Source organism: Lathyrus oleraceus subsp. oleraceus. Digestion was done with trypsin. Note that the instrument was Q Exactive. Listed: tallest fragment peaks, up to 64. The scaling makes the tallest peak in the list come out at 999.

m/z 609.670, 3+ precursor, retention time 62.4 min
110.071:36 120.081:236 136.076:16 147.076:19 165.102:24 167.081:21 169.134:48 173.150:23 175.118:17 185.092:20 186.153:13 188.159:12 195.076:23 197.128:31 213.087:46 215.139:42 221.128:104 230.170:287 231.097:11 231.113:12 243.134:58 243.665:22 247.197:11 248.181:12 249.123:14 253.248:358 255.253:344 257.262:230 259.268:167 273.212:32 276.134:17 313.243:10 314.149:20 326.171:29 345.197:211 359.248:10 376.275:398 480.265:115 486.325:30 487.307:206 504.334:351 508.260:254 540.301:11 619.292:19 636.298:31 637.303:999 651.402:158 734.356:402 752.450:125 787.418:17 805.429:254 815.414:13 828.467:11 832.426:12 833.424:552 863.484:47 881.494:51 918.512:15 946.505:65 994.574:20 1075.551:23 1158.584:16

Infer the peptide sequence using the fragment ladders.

The precursor at m/z 609.670 with charge 3+ has a neutral mass of 1825.988 Da.

y-ion ladder, read starting at the C-terminus, from H2O plus a proton (19.018):
y1 376.275: +357.257 = K(+229.16)
y2 504.334: +128.059 = Q
y3 651.402: +147.068 = F
y4 752.450: +101.048 = T
y5 881.494: +129.044 = E
y6 994.574: +113.080 = L/I
From the end of the y ladder to the whole peptide (MH+): 832.42 = an unassigned stretch

b series (read from the N-terminus; start 1.007, a proton):
b1 345.197: +344.190 = D with the terminal +229.16
b2 508.260: +163.063 = Y
b3 637.303: +129.043 = E
b4 734.356: +97.053 = P
b5 833.424: +99.068 = V
b6 946.505: +113.081 = L/I
b7 1075.551: +129.046 = E

The matched peptide is [+229.1629]-DYEPVIETFQK[+229.1629], calculated mass 1825.987 Da. Caveat: nothing in these steps tells L from I.

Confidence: near certain, 99%
Marked peaks:
immonium F 120.081
immonium Y 136.076
int PV-CO 169.134
int PV 197.128
int ET-H2O 213.087
int IE-CO 215.139
int TF-CO 221.128
cleaved tag 230.170
int ET 231.097
int TF-H2O 231.113
int IE 243.134
int TF 249.123
int FQ 276.134
int EPV 326.171
b1 345.197
y1-NH3 359.248
y1 376.275
a2 480.265
y2-H2O 486.325
y2-NH3 487.307
y2 504.334
b2 508.260
int PVIET 540.301
b3-H2O 619.292
b3 637.303
y3 651.402
b4 734.356
y4 752.450
a5 805.429
b5-H2O 815.414
b5 833.424
y5-H2O 863.484
y5 881.494
a6 918.512
b6 946.505
y6 994.574
b7 1075.551
b8-H2O 1158.584